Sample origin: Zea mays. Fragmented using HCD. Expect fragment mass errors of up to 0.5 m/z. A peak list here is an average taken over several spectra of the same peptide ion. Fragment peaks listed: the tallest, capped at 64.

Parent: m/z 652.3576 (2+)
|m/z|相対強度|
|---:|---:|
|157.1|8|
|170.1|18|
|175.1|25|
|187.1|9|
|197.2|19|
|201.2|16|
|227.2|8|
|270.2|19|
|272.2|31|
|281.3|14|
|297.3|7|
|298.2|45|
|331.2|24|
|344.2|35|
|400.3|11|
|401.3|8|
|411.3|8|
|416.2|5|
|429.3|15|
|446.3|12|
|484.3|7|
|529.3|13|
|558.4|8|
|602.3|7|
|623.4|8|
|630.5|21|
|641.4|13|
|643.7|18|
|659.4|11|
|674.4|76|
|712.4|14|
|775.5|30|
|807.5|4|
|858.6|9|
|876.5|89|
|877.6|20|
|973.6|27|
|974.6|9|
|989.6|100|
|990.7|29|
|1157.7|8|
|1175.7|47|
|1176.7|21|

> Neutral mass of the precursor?
Subtract 1.00728 from the m/z and multiply the result by 2: 1302.701 Da.

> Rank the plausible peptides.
{"KWITTPMDIAK": "very high, 99%"}

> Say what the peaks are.
m/z 989.6: y9
m/z 876.5: y8
m/z 674.4: y6
m/z 1175.7: y10
m/z 298.2: b2-NH3
m/z 775.5: y7
m/z 990.7: y9 M+1
m/z 973.6: b8
m/z 331.2: y3
m/z 630.5: b5
m/z 1176.7: y10 M+1
m/z 877.6: y8 M+1
m/z 643.7: p-H2O²⁺
m/z 201.2: y2-NH3
m/z 429.3: y4-NH3
m/z 529.3: b4
m/z 446.3: y4
m/z 400.3: a3
m/z 858.6: b7
m/z 974.6: b8 M+1
m/z 1157.7: b10
m/z 411.3: b3-NH3
m/z 602.3: a5
m/z 297.3: b2-H2O

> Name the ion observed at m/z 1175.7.
Assignment for m/z 1175.7: y10, i.e. the last 10 residues (WITTPMDIAK), charge 1+.